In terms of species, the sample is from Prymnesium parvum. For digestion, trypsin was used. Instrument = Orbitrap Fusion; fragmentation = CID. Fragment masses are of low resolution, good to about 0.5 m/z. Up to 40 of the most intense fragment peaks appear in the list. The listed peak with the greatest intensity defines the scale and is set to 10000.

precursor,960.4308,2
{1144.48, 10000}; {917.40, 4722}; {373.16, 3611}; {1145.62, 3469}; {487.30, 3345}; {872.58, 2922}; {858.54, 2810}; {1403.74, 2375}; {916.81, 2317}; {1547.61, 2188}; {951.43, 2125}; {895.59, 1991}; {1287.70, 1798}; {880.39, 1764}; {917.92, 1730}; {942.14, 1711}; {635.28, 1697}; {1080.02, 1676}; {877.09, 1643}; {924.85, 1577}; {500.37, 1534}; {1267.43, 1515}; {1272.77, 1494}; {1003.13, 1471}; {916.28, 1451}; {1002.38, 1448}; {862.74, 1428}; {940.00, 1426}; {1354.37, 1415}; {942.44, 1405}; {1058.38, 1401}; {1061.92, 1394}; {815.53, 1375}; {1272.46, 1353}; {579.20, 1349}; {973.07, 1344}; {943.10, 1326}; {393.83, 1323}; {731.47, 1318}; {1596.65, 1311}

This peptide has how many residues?
Its length is 17 residues.

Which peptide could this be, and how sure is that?
EMQQMQGGIADMLNPEK (prob. 99%)

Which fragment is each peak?
373.16 (y3) | 487.30 (y4) | 731.47 (y6) | 917.40 (y8) | 951.43 (prec-H2O 2+) | 1144.48 (y11) | 1145.62 (y11 M+1) | 1272.77 (y12) | 1403.74 (y13) | 1547.61 (b14)